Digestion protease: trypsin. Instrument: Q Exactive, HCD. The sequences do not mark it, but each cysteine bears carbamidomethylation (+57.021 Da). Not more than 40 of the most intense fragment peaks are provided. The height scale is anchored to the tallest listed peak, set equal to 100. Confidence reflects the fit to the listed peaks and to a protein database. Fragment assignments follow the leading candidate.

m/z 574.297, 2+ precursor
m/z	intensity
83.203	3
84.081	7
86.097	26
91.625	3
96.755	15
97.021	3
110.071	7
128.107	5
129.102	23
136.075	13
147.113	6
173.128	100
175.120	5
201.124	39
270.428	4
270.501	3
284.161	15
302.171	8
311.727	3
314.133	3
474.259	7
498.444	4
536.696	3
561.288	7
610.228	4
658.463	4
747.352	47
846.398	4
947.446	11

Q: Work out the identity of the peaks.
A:
ion	m/z
y1 +K	147.113
y4 +PTE	474.259
y5 +S	561.288
y7 +GE	747.352
b2 +SI	201.124
b3 +T	302.171
y1-H2O	129.102
b3-H2O	284.161
a2	173.128
internal ESP	314.133
Imm-K-NH3	84.081
Imm-L/I	86.097

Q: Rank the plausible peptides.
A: SITVGESPTEK (99%)

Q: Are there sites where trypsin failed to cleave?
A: None present.